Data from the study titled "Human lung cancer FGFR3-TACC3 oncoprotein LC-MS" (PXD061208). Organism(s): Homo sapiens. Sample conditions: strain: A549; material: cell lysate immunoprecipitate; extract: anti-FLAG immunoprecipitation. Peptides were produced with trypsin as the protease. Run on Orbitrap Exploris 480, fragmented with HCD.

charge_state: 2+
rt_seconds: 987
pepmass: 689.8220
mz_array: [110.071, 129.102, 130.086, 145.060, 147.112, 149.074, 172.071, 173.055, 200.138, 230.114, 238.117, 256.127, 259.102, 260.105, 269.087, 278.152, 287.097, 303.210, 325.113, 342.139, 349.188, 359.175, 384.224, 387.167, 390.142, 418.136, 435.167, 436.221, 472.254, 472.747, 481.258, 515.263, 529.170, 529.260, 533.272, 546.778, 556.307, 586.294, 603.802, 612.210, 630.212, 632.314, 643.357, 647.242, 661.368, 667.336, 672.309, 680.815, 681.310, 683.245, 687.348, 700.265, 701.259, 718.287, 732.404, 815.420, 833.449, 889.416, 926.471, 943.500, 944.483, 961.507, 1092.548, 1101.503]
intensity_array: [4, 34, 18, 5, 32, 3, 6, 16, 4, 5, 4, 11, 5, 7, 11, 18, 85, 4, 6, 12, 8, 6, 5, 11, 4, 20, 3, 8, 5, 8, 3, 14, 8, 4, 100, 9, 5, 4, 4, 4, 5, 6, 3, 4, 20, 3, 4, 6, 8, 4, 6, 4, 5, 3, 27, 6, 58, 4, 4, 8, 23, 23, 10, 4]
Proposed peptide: DGNMQTAKPSAMK (0.99)
Modified residues: none; Theoretical neutral mass: 1377.6381 Da; Source protein: DNA ligase 3 (LIG3, P49916); Protein positions: 891-903; Taxon: Homo sapiens; Order not shown by the fragments: none
Ions assigned: y1-H2O+ 129.10, y1-NH3+ 130.09, a2+ 145.06, y1+ 147.11, internal-GN 172.07, b2+ 173.06, internal-AK 200.14, internal-QT 230.11, internal-PSA-H2O 238.12, internal-PSA 256.13, a3+ 259.10, internal-MQ 260.11, b3-H2O+ 269.09, y2+ 278.15, b3+ 287.10, y3+ 349.19, internal-AKPS 384.22, internal-PSAM 387.17, a4+ 390.14, b4+ 418.14, y4+ 436.22, y9-H2O++ 472.25, y9-NH3++ 472.75, y9++ 481.26, y5-H2O+ 515.26, b5-NH3+ 529.17, y5+ 533.27, y10++ 546.78, y11++ 603.80, b6-NH3+ 630.21, y12++ 632.31, y6-H2O+ 643.36, b6+ 647.24, y6+ 661.37, precursor-H2O++ 680.82, precursor-NH3++ 681.31, b7-H2O+ 700.27, b7-NH3+ 701.26, y7+ 732.40, y8+ 833.45, y9-H2O+ 943.50, y9-NH3+ 944.48, y9+ 961.51, y10+ 1092.55, b11+ 1101.50